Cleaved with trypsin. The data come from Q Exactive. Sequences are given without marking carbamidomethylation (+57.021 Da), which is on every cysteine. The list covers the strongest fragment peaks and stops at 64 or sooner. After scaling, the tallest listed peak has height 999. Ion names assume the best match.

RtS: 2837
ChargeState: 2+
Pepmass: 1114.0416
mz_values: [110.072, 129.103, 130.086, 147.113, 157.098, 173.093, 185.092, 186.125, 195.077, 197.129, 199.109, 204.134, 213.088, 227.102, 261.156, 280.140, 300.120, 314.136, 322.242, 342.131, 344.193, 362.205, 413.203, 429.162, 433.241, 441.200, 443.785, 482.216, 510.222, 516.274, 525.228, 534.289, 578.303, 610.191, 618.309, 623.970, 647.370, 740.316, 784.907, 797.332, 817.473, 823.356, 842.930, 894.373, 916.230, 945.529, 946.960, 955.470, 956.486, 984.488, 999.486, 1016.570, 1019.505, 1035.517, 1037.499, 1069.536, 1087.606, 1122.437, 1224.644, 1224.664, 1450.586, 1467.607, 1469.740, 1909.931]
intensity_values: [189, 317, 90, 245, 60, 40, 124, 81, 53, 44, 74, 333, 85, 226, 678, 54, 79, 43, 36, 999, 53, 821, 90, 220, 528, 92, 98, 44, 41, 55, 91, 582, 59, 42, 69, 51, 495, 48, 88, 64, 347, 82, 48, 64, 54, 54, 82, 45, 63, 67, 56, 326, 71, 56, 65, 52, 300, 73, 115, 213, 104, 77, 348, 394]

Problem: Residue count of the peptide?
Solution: Its length is 23 residues.

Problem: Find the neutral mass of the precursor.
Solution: Mass (neutral) 2226.069 Da, computed as (m/z − 1.00728) × 2.

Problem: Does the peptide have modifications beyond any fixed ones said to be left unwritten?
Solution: None.

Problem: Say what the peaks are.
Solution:
  147.113 y_1
  204.134 y_2
  261.156 y_3
  362.205 y_4
  433.241 y_5
  534.289 y_6
  647.370 y_7
  817.473 y_9
  945.529 y_10
  1016.570 y_11
  1087.606 y_12
  1224.664 y_13
  1469.740 y_16
  784.907 y_17^2
  1909.931 y_20
  955.470 y_20^2
  1467.607 b_15
  129.103 y_1-18
  130.086 y_1-17
  186.125 y_2-18
  344.193 y_4-18
  516.274 y_6-18
  946.960 y_20-17^2
  213.088 b_2-18
  300.120 b_3-18
  740.316 b_7-18
  797.332 b_8-18
  1122.437 b_11-18
  1450.586 b_15-17
  157.098 VG internal
  173.093 TA internal
  185.092 SP internal
  199.109 PE-28 internal
  227.102 PE internal
  280.140 HAA internal
  314.136 SPE internal
  342.131 PED internal
  429.162 SPED internal
  110.072 immonium H

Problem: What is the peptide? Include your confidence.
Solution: ETSPEDVGGMHAAQGILTATGGK
Posterior probability: 0.99

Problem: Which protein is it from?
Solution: Pyruvate, phosphate dikinase (HMPREF9195_01459, A0AA87NQM2, Treponema medium), residues 446 to 468.